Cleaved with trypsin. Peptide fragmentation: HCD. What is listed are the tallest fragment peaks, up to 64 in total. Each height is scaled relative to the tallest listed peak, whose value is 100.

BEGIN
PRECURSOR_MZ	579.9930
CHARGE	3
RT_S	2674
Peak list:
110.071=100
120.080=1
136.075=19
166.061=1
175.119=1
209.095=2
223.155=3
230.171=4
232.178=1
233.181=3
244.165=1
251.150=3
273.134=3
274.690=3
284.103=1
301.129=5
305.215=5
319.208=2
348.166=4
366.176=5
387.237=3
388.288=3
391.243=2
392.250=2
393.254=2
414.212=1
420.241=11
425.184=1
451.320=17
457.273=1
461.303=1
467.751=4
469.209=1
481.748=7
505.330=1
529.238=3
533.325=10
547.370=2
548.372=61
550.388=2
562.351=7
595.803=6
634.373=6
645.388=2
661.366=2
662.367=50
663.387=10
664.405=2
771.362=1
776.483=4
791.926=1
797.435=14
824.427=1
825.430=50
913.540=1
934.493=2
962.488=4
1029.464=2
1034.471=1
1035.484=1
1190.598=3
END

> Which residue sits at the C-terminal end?
Residue: lysine (K).

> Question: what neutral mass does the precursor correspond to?
1736.957 Da, i.e. (m/z − 1.00728) × 3.

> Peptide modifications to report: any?
Yes. Present: a TMTpro tag on the N-terminus and a TMTpro tag on K9.

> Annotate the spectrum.
110.071	immonium H
136.075	immonium Y
223.155	int(HL-CO)
251.150	int(HL)
273.134	int(YH-CO)
274.690	y2++
301.129	int(YH)
305.215	intact tag
366.176	int(HLD)
392.250	a1+
414.212	int(YHL)
420.241	b1+
451.320	y1+
457.273	y5++
481.748	b5++
505.330	a2+
529.238	int(YHLD)
533.325	b2+
548.372	y2+
595.803	b7++
634.373	a3+
645.388	y3-H2O+
662.367	b3+
776.483	y4+
797.435	a4+
825.430	b4+
913.540	y5+
934.493	a5+
962.488	b5+
1190.598	b7+

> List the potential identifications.
[+304.2071]-DLEYHLDPK[+304.2071]
Confidence in the match: 99%

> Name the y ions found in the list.
y1, y2, y4 and y5.